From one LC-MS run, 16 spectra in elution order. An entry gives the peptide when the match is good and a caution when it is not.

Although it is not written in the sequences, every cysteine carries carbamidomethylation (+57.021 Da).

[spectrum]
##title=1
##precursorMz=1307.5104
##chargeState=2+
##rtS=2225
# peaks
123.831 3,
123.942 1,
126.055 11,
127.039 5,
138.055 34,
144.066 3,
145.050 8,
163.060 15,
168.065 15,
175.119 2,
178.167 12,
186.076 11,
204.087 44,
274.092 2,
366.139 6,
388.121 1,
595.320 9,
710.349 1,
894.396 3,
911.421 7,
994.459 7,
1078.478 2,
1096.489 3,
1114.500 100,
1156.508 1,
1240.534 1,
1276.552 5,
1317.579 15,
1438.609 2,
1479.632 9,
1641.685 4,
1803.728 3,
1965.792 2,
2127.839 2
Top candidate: SN[+1702.5813]DSGIYR, 90%
Annotated peaks:
* 138.055 = HexNAc fragment
* 144.066 = HexNAc fragment
* 168.065 = HexNAc-2H2O
* 175.119 = y1
* 186.076 = HexNAc-H2O
* 204.087 = HexNAc
* 366.139 = HexHexNAc
* 595.320 = y5
* 710.349 = y6
* 911.421 = Y0
* 1114.500 = Y1
* 1317.579 = Y2
* 1479.632 = Y3
* 1641.685 = Y4
* 1803.728 = Y5

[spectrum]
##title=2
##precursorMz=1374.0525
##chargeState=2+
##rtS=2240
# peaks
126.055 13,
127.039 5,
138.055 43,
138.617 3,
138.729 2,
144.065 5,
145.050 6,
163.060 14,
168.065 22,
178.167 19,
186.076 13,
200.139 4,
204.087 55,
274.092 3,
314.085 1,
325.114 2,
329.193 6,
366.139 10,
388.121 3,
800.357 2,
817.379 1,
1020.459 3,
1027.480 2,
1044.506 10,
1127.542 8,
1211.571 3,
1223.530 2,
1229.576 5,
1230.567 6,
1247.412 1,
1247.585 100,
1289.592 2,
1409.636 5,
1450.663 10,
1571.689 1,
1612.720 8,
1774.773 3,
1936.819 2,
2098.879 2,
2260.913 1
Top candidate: NIGN[+1702.5813]TSEGPR, 90%
Annotated peaks:
* 138.055 = HexNAc fragment
* 144.065 = HexNAc fragment
* 168.065 = HexNAc-2H2O
* 186.076 = HexNAc-H2O
* 200.139 = a2
* 204.087 = HexNAc
* 329.193 = y3
* 366.139 = HexHexNAc
* 800.357 = y8-NH3
* 817.379 = y8
* 1044.506 = Y0
* 1247.585 = Y1
* 1450.663 = Y2
* 1612.720 = Y3
* 1774.773 = Y4
* 1936.819 = Y5

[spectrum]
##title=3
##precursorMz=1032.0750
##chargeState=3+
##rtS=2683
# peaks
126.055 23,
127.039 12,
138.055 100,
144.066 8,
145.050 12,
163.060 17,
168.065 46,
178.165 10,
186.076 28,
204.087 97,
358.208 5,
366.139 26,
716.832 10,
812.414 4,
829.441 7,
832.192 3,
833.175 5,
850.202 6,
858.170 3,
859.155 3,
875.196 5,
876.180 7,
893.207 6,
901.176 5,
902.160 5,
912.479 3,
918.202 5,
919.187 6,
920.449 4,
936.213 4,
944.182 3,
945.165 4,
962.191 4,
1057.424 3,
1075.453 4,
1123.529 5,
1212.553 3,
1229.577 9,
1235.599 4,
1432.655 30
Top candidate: unknown

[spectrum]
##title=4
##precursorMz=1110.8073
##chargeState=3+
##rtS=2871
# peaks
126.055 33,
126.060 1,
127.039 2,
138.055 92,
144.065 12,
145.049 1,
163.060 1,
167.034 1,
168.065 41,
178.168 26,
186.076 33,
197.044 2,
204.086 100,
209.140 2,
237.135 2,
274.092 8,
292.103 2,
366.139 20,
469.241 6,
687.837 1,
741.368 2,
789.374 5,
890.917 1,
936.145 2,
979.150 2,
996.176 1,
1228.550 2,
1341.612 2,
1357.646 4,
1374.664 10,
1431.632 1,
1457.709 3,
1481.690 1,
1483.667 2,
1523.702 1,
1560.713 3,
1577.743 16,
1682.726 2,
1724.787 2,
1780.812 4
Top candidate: HVYNNLTEEQK carrying about 1956 Da of N-glycan of unsettled composition, 90%
Annotated peaks:
* 138.055 = HexNAc fragment
* 144.065 = HexNAc fragment
* 168.065 = HexNAc-2H2O
* 186.076 = HexNAc-H2O
* 204.086 = HexNAc
* 209.140 = a2
* 237.135 = b2
* 366.139 = HexHexNAc
* 687.837 = Y0++
* 741.368 = b6
* 789.374 = Y1++
* 890.917 = Y2++
* 1228.550 = b10
* 1374.664 = Y0
* 1577.743 = Y1
* 1780.812 = Y2

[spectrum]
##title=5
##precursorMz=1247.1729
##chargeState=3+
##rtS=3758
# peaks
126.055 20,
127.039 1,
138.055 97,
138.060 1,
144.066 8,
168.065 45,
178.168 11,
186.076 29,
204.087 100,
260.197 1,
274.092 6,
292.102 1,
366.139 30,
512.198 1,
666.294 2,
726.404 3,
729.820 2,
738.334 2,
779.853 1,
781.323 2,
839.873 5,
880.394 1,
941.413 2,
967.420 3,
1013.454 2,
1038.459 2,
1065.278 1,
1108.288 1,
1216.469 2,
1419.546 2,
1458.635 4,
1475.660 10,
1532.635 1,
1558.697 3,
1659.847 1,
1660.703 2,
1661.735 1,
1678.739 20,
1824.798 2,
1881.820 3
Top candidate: VSHN[+2262.8143]ASVDMCDLK isolated at M+1, 90%
Annotated peaks:
* 138.055 = HexNAc fragment
* 144.066 = HexNAc fragment
* 168.065 = HexNAc-2H2O
* 186.076 = HexNAc-H2O
* 204.087 = HexNAc
* 260.197 = y2
* 274.092 = NeuAc-H2O
* 292.102 = NeuAc
* 366.139 = HexHexNAc
* 512.198 = HexHexNAcFuc
* 666.294 = y5
* 738.334 = Y0++
* 781.323 = y6
* 839.873 = Y1++
* 880.394 = y7
* 941.413 = b9
* 967.420 = y8
* 1038.459 = y9
* 1216.469 = b11
* 1475.660 = Y0
* 1678.739 = Y1
* 1824.798 = Y1+Fuc
* 1881.820 = Y2

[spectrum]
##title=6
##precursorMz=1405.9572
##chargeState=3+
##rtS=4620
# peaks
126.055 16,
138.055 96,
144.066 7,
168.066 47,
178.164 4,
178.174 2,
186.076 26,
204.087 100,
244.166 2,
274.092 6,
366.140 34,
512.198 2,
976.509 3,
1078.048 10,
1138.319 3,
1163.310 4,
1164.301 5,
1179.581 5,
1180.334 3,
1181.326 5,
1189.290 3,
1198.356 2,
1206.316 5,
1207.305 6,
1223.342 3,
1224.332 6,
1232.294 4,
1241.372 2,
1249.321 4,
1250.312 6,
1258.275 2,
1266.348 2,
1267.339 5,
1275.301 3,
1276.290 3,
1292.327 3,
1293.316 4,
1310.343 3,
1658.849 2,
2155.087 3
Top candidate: none found

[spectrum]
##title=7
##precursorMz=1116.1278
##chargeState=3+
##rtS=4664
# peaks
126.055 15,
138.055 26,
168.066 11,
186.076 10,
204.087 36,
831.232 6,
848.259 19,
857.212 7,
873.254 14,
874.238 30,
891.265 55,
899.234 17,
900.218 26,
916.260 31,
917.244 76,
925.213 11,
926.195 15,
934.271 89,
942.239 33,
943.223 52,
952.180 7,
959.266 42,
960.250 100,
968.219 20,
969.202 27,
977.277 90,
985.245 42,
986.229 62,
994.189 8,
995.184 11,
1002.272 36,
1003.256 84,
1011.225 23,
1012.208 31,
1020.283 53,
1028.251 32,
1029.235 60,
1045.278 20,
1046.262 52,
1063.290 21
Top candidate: no peptide assigned

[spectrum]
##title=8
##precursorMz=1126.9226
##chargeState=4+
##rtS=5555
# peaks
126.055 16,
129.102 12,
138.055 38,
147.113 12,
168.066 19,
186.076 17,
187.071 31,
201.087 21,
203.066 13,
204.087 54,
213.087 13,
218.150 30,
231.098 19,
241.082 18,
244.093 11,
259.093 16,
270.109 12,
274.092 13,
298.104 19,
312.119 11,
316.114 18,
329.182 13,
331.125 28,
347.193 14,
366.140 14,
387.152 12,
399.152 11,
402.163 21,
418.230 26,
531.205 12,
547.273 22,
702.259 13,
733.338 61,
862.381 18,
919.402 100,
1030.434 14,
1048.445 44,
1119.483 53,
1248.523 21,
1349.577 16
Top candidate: no reliable match

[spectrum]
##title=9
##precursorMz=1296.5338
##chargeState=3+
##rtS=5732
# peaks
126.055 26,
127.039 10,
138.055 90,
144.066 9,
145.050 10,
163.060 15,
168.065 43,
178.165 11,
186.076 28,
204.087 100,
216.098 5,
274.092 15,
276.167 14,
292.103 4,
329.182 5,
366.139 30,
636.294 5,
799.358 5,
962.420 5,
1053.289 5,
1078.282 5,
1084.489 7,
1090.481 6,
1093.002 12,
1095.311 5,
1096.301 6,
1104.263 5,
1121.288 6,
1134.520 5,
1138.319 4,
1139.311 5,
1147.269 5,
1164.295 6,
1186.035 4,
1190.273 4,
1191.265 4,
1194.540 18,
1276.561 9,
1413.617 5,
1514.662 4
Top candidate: SQLVNETHWQYYGTSDTR plus an N-glycan near 1703 Da; its composition is open, 90%
Annotated peaks:
* 138.055 = HexNAc fragment
* 144.066 = HexNAc fragment
* 168.065 = HexNAc-2H2O
* 186.076 = HexNAc-H2O
* 204.087 = HexNAc
* 216.098 = b2
* 276.167 = y2
* 329.182 = b3
* 366.139 = HexHexNAc
* 636.294 = y6
* 799.358 = y7
* 962.420 = y8
* 1090.481 = y9
* 1093.002 = Y0++
* 1194.540 = Y1++
* 1276.561 = y10
* 1413.617 = y11
* 1514.662 = y12

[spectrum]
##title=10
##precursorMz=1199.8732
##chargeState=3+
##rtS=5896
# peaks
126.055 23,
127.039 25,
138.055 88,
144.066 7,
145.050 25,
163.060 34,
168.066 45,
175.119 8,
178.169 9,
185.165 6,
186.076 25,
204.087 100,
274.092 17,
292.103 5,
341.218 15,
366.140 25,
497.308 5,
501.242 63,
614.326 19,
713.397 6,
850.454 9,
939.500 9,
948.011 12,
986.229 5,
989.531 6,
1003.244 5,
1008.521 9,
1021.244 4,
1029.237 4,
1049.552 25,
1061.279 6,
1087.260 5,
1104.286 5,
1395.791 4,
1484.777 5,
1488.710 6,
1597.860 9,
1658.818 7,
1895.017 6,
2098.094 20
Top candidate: LVQVGIYNGTHVIPNDR with an N-glycan of about 1703 Da, composition not settled, 90%
Annotated peaks:
* 138.055 = HexNAc fragment
* 144.066 = HexNAc fragment
* 168.066 = HexNAc-2H2O
* 175.119 = y1
* 185.165 = a2
* 186.076 = HexNAc-H2O
* 204.087 = HexNAc
* 341.218 = b3
* 366.140 = HexHexNAc
* 497.308 = b5
* 501.242 = y4
* 614.326 = y5
* 713.397 = y6
* 850.454 = y7
* 948.011 = Y0++
* 1008.521 = y9
* 1049.552 = Y1++
* 1895.017 = Y0
* 2098.094 = Y1

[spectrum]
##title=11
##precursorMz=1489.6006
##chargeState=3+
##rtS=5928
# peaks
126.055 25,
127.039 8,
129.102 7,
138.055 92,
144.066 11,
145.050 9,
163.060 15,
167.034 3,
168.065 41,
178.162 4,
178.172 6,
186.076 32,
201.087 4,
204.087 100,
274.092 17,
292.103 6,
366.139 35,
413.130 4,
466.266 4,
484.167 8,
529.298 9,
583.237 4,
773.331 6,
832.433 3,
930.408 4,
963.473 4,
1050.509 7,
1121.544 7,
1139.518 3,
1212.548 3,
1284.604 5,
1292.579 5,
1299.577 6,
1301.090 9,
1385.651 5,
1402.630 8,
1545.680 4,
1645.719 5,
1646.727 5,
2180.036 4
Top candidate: ILDQACGTDNQTYASSCHLFATK, glycosylated (about 1865 Da of glycan, composition uncertain), taking the precursor as the M+1 isotope peak, 90%
Annotated peaks:
* 129.102 = y1-H2O
* 138.055 = HexNAc fragment
* 144.066 = HexNAc fragment
* 168.065 = HexNAc-2H2O
* 186.076 = HexNAc-H2O
* 204.087 = HexNAc
* 366.139 = HexHexNAc
* 466.266 = y4
* 963.473 = y8
* 1050.509 = y9
* 1121.544 = y10
* 1284.604 = y11
* 1301.090 = Y0++
* 1385.651 = y12
* 1402.630 = Y1++

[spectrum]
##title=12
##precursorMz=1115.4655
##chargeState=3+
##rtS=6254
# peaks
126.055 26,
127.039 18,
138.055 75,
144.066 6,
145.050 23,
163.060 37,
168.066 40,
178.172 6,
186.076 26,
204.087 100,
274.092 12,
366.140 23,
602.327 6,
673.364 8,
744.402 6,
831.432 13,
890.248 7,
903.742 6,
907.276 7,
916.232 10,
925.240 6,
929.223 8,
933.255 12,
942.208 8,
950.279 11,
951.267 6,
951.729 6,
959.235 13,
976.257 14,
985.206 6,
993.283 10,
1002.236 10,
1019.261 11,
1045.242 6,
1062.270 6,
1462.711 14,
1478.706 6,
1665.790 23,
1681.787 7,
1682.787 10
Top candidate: SLWNMSAANNNIK with an N-glycan of about 1882 Da, composition not settled, 90%
Annotated peaks:
* 138.055 = HexNAc fragment
* 144.066 = HexNAc fragment
* 168.066 = HexNAc-2H2O
* 186.076 = HexNAc-H2O
* 204.087 = HexNAc
* 274.092 = NeuAc-H2O
* 366.140 = HexHexNAc
* 602.327 = y5
* 673.364 = y6
* 744.402 = y7
* 831.432 = y8
* 1462.711 = Y0
* 1665.790 = Y1

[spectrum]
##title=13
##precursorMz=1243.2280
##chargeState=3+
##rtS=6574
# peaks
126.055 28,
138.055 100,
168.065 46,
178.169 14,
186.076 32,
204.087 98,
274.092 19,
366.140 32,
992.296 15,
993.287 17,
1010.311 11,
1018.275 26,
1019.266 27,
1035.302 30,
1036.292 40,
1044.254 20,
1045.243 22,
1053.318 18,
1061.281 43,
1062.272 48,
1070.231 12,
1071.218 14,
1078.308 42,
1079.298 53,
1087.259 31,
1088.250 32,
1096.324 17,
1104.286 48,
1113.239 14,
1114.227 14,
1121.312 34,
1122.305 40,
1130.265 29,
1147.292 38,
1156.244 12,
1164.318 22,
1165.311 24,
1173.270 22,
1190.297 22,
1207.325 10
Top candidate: no reliable match

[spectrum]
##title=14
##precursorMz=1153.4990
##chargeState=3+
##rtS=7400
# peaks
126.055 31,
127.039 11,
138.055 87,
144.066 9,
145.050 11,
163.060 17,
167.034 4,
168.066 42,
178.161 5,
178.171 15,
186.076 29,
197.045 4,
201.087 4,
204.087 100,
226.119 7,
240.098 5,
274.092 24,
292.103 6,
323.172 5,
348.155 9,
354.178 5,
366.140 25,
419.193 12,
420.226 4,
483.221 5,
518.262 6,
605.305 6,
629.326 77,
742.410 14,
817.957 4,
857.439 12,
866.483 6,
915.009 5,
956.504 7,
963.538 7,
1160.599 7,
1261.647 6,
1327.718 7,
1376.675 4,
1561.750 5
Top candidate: not identified

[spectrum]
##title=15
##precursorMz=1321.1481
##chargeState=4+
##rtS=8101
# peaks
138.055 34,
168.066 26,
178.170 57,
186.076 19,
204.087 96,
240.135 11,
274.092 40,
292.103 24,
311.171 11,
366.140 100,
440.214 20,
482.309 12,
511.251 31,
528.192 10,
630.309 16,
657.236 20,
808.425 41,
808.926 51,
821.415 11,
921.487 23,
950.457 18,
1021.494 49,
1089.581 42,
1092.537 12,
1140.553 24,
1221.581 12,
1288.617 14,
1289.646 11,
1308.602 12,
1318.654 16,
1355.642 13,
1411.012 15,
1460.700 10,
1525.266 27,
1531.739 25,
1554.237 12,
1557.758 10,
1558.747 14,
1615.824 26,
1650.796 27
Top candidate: not identified

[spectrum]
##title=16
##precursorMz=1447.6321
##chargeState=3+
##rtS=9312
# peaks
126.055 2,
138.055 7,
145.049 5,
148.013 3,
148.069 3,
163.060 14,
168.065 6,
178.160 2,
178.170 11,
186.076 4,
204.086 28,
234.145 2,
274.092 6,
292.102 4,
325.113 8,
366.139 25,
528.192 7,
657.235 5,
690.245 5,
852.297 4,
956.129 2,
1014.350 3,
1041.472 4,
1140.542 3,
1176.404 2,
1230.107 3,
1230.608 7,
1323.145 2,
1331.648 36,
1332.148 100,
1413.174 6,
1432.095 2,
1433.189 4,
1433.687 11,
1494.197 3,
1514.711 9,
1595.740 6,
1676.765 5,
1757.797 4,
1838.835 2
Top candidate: no peptide assigned

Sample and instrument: Sample conditions: organism: Mus musculus; material: brain; treatment: untreated; extract: C18 desalting, MAX then HILIC glycopeptide enrichment. Protease used: trypsin. Mass spectrometer: Orbitrap Fusion Lumos. Fragmentation method: HCD.